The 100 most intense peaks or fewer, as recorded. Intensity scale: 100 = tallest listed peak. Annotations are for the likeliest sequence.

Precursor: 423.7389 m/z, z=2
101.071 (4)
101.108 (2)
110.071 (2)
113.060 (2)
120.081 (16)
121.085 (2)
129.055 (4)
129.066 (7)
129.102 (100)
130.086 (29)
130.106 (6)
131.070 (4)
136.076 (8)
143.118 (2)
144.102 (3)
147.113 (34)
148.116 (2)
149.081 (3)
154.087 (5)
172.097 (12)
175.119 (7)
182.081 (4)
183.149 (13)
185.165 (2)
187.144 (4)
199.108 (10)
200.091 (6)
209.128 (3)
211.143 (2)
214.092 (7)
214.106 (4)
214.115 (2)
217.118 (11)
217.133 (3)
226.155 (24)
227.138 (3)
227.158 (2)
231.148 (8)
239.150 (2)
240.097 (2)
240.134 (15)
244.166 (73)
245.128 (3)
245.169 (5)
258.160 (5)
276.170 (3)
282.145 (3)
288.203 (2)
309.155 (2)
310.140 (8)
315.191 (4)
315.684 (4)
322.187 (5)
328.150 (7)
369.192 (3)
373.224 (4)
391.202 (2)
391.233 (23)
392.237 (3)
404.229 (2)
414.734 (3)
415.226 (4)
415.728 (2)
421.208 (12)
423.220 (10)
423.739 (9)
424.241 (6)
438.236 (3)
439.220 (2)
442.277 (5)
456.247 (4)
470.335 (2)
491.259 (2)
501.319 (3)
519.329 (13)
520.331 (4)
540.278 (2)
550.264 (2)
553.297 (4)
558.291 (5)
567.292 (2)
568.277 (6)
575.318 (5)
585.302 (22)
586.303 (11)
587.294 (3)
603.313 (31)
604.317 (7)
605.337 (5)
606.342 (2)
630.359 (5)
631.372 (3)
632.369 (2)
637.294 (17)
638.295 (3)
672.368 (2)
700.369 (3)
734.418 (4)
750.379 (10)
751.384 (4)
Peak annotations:
- y1, 147.113
- y2, 244.166
- y3, 391.233
- b2, 226.155
- b4, 456.247
- b5, 603.313
- b6, 700.369
- y1-H2O, 129.102
- y1-NH3, 130.086
- y2-NH3, 227.138
- y3-H2O, 373.224
- b2-NH3, 209.128
- b4-H2O, 438.236
- b4-NH3, 439.220
- b5-H2O, 585.302
- a1, 101.108
- a5, 575.318
- a6, 672.368
- prec-H2O(2+), 414.734
- prec-NH3(2+), 415.226
- prec(2+), 423.739
- int. PET-H2O, 310.140
- int. PET, 328.150
- immonium F, 120.081
- immonium F M+1, 121.085
- y1-H2O M+1, 130.106
- y1 M+1, 148.116
- b2 M+1, 227.158
- y2 M+1, 245.169
- y3 M+1, 392.237
- prec-NH3(2+) M+1, 415.728
- prec(2+) M+1, 424.241
- b5-H2O M+1, 586.303
- b5 M+1, 604.317
Likeliest peptide: KPETFPK
Probability correct: 0.85
PTMs: none; Elemental formula: C40H63N9O11; Calculated monoisotopic mass: 845.4647 Da; Explained intensity: 58%; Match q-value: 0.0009; Neutral mass: 845.463 Da; Order not fixed by the main ion series: K1-P2, E3-T4

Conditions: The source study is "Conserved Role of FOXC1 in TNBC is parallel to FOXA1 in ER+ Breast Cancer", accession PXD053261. This one is from Homo sapiens. Conditions of this sample: strain: Hs578t; material: cells (chromatin lysate); health: triple-negative breast cancer; medium: DMEM/F-12 with 10% FBS; treatment: anti-FOXC1 pull-down; extract: RIME immunoprecipitation, on-bead tryptic digest. Peptides were produced with trypsin as the protease. Tandem mass spectra were obtained on Q Exactive HF by means of HCD fragmentation.